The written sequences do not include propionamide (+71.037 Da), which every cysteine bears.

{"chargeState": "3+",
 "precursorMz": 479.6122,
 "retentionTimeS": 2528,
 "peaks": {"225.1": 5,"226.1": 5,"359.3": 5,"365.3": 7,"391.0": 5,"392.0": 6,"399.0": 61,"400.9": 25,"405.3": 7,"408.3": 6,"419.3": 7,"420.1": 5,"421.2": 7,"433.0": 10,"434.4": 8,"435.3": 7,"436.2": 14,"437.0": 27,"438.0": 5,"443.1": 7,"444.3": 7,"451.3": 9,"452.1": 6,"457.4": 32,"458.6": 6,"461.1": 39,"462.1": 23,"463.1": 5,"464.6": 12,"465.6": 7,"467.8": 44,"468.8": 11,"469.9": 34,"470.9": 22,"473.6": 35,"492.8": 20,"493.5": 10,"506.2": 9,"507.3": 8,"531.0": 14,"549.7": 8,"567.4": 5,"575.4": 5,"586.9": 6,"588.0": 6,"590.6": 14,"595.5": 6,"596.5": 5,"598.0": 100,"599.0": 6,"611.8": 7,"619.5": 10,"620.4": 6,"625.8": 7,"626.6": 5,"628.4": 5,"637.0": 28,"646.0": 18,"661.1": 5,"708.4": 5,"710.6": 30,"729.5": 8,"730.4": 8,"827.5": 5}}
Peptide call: QNPLAIATLRPDK
Probability: 99%
Modified residues: none
Chemical formula: C63H109N19O19
Error: +0.0 ppm
Fragment ions: 225.1 = b(2)-H2O, 359.3 = y(3), 365.3 = y(6)(2+), 399.0 = y(11)(3+), 400.9 = y(7)(2+), 436.2 = b(4)-NH3, 437.0 = y(12)(3+), 457.4 = y(8)(2+), 473.6 = p-H2O(3+), 492.8 = y(9)(2+), 506.2 = b(5)-H2O, 531.0 = b(10)-H2O(2+), 598.0 = y(11)(2+), 628.4 = y(5), 637.0 = b(12)-H2O(2+), 646.0 = b(12)(2+) or y(12)-H2O(2+), 708.4 = b(7), 729.5 = y(6)

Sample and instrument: The digesting enzyme was trypsin. Which instrument and fragmentation? LTQ Orbitrap Velos and CID. Fragment masses are of low resolution, good to about 0.5 m/z.